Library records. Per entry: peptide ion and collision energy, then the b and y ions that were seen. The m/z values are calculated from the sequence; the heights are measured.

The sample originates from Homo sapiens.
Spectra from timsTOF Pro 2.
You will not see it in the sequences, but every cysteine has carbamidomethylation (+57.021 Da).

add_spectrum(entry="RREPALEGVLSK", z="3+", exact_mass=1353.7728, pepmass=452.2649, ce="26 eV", peaks={347.2289: (42, "y3"), 455.2487: (100, "b8(2+)"), 503.3188: (62, "y5"), 504.7829: (90, "b9(2+)"), 561.3250: (43, "b10(2+)"), 604.8409: (62, "b11(2+)"), 723.4260: (55, "b6")})

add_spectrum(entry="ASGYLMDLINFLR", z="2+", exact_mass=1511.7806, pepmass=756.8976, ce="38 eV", peaks={288.2030: (30, "y2"), 379.1612: (23, "b4"), 435.2714: (70, "y3"), 492.2453: (52, "b5"), 549.3143: (61, "y4"), 623.2858: (19, "b6"), 662.3984: (33, "y5"), 738.3127: (34, "b7"), 775.4825: (65, "y6"), 851.3968: (32, "b8"), 890.5094: (45, "y7"), 1021.5499: (100, "y8"), 1134.6340: (42, "y9"), 1297.6973: (34, "y10"), 1354.7188: (33, "y11")})

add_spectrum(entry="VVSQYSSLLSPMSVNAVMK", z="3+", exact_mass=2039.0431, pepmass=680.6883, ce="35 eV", peaks={377.2217: (77, "y3"), 414.2347: (78, "b4"), 448.2588: (72, "y4"), 488.7513: (47, "y9(2+)"), 532.2674: (38, "y10(2+)"), 562.3018: (100, "y5"), 577.2980: (77, "b5"), 661.3702: (14, "y6"), 664.3301: (53, "b6"), 748.4022: (85, "y7"), 864.4462: (73, "b8"), 879.4427: (58, "y8"), 976.4954: (58, "y9"), 1063.5275: (85, "y10")})

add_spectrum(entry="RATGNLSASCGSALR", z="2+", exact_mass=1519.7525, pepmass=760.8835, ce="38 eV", peaks={503.2936: (50, "y5"), 663.3243: (22, "y6"), 750.3563: (43, "y7"), 858.4428: (22, "b9"), 908.4254: (72, "y9"), 1021.5095: (100, "y10"), 1162.5270: (48, "b12"), 1233.5641: (91, "b13")})